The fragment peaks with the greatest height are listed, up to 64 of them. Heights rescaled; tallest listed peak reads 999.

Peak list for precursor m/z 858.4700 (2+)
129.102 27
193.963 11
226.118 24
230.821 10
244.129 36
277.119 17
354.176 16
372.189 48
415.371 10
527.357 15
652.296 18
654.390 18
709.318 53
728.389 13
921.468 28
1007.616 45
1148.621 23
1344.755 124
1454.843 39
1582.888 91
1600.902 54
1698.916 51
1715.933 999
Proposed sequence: DKQPVKVLVGKNFED
Confidence: 99%
Formula: C77H126N20O24
Calculated mass: 1714.9254 Da
Bond coverage: 8 of 14
Protein match: Protein disulfide-isomerase (P4HB, P07237)
Location: 365-379
Protein's organism: Homo sapiens
Residues whose order the peaks leave open: P4-V5, K6-V7, L8-V9, K11-E14
Marked peaks:
129.102 27 n/a
193.963 11 n/a
226.118 24 b(2)-H2O+
230.821 10 n/a
244.129 36 b(2)+
277.119 17 n/a
354.176 16 b(3)-H2O+
372.189 48 b(3)+
415.371 10 n/a
527.357 15 n/a
652.296 18 y(5)+
654.390 18 n/a
709.318 53 y(6)+
728.389 13 y(13)-NH3++
921.468 28 y(8)+
1007.616 45 b(9)+
1148.621 23 y(10)+
1344.755 124 y(12)+
1454.843 39 n/a
1582.888 91 b(14)+
1600.902 54 y(14)+
1698.916 51 n/a
1715.933 999 parent+

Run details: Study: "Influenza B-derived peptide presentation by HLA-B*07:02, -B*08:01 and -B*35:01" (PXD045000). This sample is of Homo sapiens origin. Recorded for this sample: strain: C1R.B*07:02; material: B-lymphoblastoid cells; genotype: transfected with HLA-B*07:02; treatment: uninfected; extract: HLA class I peptides immunopurified with W6/32 antibody; fraction: pool 5. The peptides were measured without protease digestion. Instrument used: Q Exactive.